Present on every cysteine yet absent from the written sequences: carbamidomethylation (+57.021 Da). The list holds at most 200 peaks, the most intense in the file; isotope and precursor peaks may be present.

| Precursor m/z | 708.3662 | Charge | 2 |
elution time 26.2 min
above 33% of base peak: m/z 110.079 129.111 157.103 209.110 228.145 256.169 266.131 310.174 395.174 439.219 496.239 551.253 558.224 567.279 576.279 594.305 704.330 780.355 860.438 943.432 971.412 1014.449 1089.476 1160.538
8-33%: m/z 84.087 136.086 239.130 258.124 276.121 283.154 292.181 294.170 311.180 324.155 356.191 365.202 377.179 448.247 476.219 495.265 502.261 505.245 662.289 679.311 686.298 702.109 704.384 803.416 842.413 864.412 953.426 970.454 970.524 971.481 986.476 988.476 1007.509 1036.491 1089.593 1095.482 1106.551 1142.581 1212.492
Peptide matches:
1. VGVATQGVHAGEYK - 0.99
PTMs: none | Mass error: -1.9 ppm | Share of listed intensity explained: 28% | Observed mass: 1414.718 Da | Order taken from the database: V1-V3, A4-T5, Y13-K14
Explained peaks: 256.169 b3, 310.174 y2, 311.180 y2 iso1, 439.219 y3, 496.239 y4, 567.279 y5, 704.330 y6, 803.416 y7, 842.413 y8-H2O, 860.438 y8, 970.454 y9-H2O, 988.476 y9, 1106.551 b12, 1142.581 y11-H2O

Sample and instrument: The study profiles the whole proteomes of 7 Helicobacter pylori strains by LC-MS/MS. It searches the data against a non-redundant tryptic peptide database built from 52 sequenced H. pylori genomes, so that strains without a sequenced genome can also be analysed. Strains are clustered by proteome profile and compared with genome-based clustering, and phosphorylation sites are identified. The sample: organism: Helicobacter pylori. The digestion used trypsin.